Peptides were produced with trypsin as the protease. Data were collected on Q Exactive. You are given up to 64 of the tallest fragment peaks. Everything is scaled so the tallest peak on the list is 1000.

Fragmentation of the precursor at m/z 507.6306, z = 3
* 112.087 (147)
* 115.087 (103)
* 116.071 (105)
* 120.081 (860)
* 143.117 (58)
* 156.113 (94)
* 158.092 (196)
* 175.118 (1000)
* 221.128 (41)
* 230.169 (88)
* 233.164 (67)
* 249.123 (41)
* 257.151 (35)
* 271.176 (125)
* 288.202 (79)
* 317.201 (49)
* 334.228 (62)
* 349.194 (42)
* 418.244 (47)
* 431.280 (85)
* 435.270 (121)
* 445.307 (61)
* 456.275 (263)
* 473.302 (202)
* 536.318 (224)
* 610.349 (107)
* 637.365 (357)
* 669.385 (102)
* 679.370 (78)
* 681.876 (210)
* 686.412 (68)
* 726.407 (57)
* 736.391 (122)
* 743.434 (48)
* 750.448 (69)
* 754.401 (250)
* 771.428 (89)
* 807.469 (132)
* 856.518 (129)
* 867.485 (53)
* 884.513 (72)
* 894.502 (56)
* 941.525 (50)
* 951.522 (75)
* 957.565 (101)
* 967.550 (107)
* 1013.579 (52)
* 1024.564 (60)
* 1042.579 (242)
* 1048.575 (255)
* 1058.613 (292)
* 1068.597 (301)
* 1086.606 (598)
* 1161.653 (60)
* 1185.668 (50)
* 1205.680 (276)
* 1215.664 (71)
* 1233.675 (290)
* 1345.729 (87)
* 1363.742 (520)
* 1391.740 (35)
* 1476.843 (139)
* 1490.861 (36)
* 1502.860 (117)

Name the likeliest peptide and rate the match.
[TMT6plex]-SRPGSGLTTFIR
Reliability: 0.99

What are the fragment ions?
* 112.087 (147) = imm R-NH3
* 115.087 (103) = ?
* 116.071 (105) = ?
* 120.081 (860) = imm F
* 143.117 (58) = ?
* 156.113 (94) = ?
* 158.092 (196) = y1-NH3
* 175.118 (1000) = y1
* 221.128 (41) = int TF-CO
* 230.169 (88) = whole tag
* 233.164 (67) = ?
* 249.123 (41) = int TF
* 257.151 (35) = ?
* 271.176 (125) = y2-NH3
* 288.202 (79) = y2
* 317.201 (49) = b1
* 334.228 (62) = ?
* 349.194 (42) = b5-NH3²⁺
* 418.244 (47) = y3-NH3
* 431.280 (85) = ?
* 435.270 (121) = y3
* 445.307 (61) = a2
* 456.275 (263) = b2-NH3
* 473.302 (202) = b2
* 536.318 (224) = y4
* 610.349 (107) = b4-NH3
* 637.365 (357) = y5
* 669.385 (102) = ?
* 679.370 (78) = ?
* 681.876 (210) = ?
* 686.412 (68) = ?
* 726.407 (57) = ?
* 736.391 (122) = ?
* 743.434 (48) = a6
* 750.448 (69) = y6
* 754.401 (250) = b6-NH3
* 771.428 (89) = b6
* 807.469 (132) = y7
* 856.518 (129) = a7
* 867.485 (53) = b7-NH3
* 884.513 (72) = b7
* 894.502 (56) = y8
* 941.525 (50) = ?
* 951.522 (75) = y9
* 957.565 (101) = ?
* 967.550 (107) = b8-H2O
* 1013.579 (52) = ?
* 1024.564 (60) = ?
* 1042.579 (242) = ?
* 1048.575 (255) = y10
* 1058.613 (292) = a9
* 1068.597 (301) = b9-H2O
* 1086.606 (598) = b9
* 1161.653 (60) = ?
* 1185.668 (50) = ?
* 1205.680 (276) = a10
* 1215.664 (71) = b10-H2O
* 1233.675 (290) = b10
* 1345.729 (87) = ?
* 1363.742 (520) = ?
* 1391.740 (35) = ?
* 1476.843 (139) = ?
* 1490.861 (36) = ?
* 1502.860 (117) = ?